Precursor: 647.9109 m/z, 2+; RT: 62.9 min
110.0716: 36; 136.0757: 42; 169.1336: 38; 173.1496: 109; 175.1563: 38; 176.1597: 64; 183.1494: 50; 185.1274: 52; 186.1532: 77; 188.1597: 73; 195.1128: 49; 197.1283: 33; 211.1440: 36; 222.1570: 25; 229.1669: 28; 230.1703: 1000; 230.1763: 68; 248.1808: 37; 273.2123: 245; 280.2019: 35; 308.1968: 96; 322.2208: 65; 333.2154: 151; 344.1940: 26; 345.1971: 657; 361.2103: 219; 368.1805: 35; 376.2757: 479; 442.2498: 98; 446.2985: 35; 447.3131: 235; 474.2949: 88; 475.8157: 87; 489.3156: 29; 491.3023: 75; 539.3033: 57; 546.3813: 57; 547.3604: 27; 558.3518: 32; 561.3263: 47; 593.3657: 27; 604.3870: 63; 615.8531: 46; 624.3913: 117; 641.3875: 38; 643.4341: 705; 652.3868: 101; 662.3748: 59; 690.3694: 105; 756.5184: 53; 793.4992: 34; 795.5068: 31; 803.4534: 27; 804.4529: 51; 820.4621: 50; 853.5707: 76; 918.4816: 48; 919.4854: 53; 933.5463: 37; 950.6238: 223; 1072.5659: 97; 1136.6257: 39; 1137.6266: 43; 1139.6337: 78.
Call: [TMT6plex]-DPPIPVAK[TMT6plex], 0.99
Chemical formula: C55[13C]8H105N11[15N]2O15 | Monoisotopic mass: 1293.8062 Da | Precursor mass error: +0.8 ppm | Explained intensity: 62% | Backbone bonds with an ion: 7 of 7 | From protein: Protein disulfide-isomerase A4 (PDIA4, P13667) | Position in protein: 112-119 | Organism: Homo sapiens | Order not fixed by the main ion series: none
Fragment ions: [(376.2757, "y1"), (447.3131, "y2"), (546.3813, "y3"), (643.4341, "y4"), (322.2208, "y4++"), (756.5184, "y5"), (853.5707, "y6"), (950.6238, "y7"), (475.8157, "y7++"), (345.1971, "b1"), (442.2498, "b2"), (539.3033, "b3"), (652.3868, "b4"), (624.3913, "a4"), (169.1336, "int(PV-CO)"), (183.1494, "int(PI-CO)"), (195.1128, "int(PP)"), (197.1283, "int(PV)"), (211.1440, "int(PI)"), (308.1968, "int(PPI)"), (230.1703, "whole tag")]
Likely also present: [TMT6plex]-MISEIDK[TMT6plex]/2 at m/z 647.38, with b2 474.2949, y2 491.3023, b3 561.3263, y3 604.3870, b4 690.3694, b5 803.4534, y5 820.4621, b6 918.4816, y6 933.5463

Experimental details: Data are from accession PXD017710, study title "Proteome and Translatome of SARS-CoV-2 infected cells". The material is from Homo sapiens. Recorded for this sample: run type: fraction series; material: cells; fraction: 4. Enzyme: trypsin. Which instrument and fragmentation? Q Exactive HF and HCD.